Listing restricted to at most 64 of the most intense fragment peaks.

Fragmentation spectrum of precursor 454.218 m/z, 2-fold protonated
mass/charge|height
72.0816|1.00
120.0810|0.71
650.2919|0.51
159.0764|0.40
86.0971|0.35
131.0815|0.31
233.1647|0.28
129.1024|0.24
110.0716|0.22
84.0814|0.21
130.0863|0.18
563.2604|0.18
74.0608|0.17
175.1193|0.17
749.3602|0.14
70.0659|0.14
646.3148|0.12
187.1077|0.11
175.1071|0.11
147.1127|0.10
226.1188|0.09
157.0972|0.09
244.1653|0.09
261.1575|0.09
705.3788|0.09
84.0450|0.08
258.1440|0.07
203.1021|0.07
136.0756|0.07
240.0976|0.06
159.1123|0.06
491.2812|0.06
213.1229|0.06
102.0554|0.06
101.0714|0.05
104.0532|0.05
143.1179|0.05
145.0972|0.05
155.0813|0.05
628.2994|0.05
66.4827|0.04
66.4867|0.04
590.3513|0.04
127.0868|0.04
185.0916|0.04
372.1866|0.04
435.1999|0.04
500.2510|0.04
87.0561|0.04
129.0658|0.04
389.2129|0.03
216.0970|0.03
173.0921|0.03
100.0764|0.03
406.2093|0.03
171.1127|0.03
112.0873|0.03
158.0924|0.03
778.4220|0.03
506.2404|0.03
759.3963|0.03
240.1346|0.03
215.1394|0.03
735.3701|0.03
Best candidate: SAVSGAMER (almost certain, 99%)
Formula: C35H62N12O14S
Theoretical neutral mass: 906.4229 Da
Bonds covered: 6 of 8
Protein match: LAO/AO transport system ATPase (MXAN_2262, Q1DA40)
Residues: 256-264
Fragment matches:
ion	m/z
imm(V)	72.0816
y6	650.2919
b2	159.0764
a2	131.0815
y5	563.2604
y1	175.1193
y7	749.3602
imm(E-H2O)	84.0450
b3	258.1440
imm(E)	102.0554
imm(M)	104.0532
y3	435.1999
int. SGA	216.0970
imm(R-NH3)	112.0873
y1-NH3	158.0924
y4	506.2404
b3-H2O	240.1346

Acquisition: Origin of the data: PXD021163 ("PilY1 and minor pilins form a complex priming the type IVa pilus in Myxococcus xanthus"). organism=Myxococcus xanthus DK 1622. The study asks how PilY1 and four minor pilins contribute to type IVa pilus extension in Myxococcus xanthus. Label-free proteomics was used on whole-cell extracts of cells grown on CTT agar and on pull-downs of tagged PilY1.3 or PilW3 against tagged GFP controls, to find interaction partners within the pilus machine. The sample: strain: DK1622 derivative. The proteins had been digested by trypsin. What were the spectra measured on? Q Exactive.